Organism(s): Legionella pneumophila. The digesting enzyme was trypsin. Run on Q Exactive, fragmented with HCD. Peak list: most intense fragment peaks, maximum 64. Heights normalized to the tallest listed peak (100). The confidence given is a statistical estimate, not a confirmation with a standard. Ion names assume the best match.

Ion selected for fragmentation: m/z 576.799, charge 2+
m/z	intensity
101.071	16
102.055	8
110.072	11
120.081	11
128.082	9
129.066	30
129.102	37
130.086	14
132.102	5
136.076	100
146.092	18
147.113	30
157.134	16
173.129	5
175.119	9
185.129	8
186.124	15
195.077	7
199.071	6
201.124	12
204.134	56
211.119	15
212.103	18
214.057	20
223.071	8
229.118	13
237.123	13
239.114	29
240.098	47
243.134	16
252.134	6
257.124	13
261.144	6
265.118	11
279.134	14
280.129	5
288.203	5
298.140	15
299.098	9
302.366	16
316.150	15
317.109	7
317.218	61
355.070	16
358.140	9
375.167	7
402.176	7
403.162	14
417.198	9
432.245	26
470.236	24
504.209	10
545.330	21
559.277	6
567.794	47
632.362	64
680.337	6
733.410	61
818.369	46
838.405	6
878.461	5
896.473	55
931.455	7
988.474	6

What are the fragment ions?
  136.076 imm Y
  632.362 y6
  733.410 y7
  317.218 y3
  204.134 y2
  896.473 y8
  567.794 precursor-H2O²⁺
  240.098 b2-NH3
  818.369 b7-H2O
  129.102 y1-H2O
  147.113 y1
  239.114 b2-H2O
  432.245 y4
  545.330 y5
  101.071 a1
  298.140 internal SLD-H2O
  316.150 internal SLD
  186.124 y2-H2O
  130.086 y1-NH3
  403.162 b3-NH3
  237.123 internal YT-CO
  229.118 internal LD
  257.124 b2
  201.124 internal SL
  265.118 internal YT
  504.209 b4-NH3
  417.198 internal TSLD
  931.455 b8-H2O
  402.176 b3-H2O
  988.474 b9-H2O
  173.129 internal SL-CO
  878.461 y8-H2O

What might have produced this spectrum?
QQYTSLDLGK
Estimated probability: 0.99